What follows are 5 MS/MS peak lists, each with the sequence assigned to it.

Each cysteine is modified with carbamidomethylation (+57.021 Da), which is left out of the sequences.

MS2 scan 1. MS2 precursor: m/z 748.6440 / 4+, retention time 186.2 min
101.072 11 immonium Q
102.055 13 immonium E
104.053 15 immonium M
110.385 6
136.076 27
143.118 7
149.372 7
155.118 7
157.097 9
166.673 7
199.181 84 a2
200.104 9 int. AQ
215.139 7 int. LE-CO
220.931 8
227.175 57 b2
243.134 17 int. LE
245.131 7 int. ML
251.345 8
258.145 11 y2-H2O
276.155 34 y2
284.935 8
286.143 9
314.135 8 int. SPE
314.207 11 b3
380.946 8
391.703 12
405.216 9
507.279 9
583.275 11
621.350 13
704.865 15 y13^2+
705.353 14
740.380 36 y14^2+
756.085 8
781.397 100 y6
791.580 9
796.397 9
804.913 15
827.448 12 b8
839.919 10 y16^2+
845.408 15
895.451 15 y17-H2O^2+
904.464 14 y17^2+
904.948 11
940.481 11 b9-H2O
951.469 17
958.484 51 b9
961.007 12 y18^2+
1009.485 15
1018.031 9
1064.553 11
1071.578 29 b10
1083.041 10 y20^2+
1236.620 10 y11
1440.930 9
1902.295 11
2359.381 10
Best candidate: LISPESTVMLLEAQAATGGIIDPHRN(deam)EK, probability 0.90
Error: +2.9 ppm
Intensity explained: 65%
Bond coverage: 12 of 27
Residues whose order the peaks leave open: P4-V8, A13-Q14, A16-T17, G18-D22, P23-N26, E27-K28

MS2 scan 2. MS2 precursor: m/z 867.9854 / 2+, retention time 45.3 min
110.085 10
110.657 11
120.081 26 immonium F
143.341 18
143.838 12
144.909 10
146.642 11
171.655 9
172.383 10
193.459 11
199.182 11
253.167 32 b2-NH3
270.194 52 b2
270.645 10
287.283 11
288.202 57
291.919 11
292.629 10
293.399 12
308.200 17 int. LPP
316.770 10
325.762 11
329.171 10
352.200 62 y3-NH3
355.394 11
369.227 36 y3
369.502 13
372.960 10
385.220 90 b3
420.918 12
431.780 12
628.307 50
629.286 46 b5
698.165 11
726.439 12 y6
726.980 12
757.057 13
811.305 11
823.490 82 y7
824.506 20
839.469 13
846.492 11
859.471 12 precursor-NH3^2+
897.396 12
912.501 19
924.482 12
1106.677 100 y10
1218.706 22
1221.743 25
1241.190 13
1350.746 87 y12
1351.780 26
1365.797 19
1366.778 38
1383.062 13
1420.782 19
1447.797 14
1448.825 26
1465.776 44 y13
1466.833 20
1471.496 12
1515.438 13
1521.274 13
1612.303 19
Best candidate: LRN(deam)EDLGLPPLFPPR, probability 0.90
Error: +5.6 ppm
Intensity explained: 47%
Bond coverage: 6 of 14
Residues whose order the peaks leave open: L1-R2, E4-D5, L6-L8, P10-F12, P13-R15

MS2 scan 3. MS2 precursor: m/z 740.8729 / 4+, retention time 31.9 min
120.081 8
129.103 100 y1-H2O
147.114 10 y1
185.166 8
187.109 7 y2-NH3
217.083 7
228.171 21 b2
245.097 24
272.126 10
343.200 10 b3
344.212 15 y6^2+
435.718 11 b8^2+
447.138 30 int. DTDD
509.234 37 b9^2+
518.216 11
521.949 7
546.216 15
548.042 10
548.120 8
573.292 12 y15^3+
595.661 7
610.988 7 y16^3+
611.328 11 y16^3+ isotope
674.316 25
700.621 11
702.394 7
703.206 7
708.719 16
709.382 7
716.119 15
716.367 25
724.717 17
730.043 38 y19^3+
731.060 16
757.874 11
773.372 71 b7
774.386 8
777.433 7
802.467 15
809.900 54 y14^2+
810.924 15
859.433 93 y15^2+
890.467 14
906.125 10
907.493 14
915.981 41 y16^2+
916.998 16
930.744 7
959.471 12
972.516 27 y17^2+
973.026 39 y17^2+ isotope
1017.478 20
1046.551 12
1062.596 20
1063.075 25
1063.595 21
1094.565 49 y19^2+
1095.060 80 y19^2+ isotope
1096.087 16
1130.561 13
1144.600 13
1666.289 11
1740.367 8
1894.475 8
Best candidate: VKDTDDVPM(ox)ILVGNKCDLEDERVVGK, probability 0.90
Error: -0.2 ppm
Intensity explained: 58%
Bond coverage: 10 of 25
Residues whose order the peaks leave open: V1-K2, T4-V7, G13-D20, E21-G25

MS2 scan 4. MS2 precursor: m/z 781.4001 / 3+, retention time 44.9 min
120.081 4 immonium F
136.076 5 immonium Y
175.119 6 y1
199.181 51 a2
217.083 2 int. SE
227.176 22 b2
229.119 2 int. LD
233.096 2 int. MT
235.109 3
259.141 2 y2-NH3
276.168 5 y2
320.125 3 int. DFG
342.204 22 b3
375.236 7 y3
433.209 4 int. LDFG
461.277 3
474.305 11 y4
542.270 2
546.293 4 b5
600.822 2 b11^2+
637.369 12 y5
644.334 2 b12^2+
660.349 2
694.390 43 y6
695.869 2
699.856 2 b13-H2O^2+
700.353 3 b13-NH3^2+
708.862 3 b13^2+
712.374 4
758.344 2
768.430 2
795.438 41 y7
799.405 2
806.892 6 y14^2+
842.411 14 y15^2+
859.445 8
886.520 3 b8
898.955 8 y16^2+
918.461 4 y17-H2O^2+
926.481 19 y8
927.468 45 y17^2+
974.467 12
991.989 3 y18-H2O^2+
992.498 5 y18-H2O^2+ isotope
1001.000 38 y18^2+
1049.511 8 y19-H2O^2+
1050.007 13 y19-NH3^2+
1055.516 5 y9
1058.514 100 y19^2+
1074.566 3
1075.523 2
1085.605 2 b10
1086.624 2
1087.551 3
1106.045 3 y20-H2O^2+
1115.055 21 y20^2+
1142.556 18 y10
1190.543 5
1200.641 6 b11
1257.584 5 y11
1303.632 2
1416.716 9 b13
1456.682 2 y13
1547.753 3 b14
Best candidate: ILDFGLARQADSEMTGYVVTR, probability 0.99
Error: +2.1 ppm
Intensity explained: 91%
Bond coverage: 19 of 20
Residues whose order the peaks leave open: Q9-A10

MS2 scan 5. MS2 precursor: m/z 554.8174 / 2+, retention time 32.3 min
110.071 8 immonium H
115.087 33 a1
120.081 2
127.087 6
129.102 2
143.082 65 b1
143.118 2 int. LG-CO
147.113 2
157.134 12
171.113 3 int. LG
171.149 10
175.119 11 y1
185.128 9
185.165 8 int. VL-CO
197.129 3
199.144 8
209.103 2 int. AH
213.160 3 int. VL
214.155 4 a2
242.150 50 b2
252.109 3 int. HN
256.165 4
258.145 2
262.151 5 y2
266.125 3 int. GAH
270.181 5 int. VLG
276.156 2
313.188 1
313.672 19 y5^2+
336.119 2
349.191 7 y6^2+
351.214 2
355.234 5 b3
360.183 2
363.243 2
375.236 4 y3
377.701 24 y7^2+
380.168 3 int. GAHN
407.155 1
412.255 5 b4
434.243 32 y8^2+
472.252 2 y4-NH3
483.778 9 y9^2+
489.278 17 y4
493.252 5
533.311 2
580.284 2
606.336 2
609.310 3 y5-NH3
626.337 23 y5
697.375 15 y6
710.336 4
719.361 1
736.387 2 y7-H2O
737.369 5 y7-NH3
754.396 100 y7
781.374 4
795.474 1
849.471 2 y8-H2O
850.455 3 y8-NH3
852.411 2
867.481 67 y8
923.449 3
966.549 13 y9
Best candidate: (carb)-VVLGAHNLSR, probability 0.99
Error: +4.8 ppm
Intensity explained: 85%
Bond coverage: 9 of 9
Residues whose order the peaks leave open: none

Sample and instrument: Taxonomy: Homo sapiens. Proteins were cut into peptides with trypsin. Frag. method: HCD.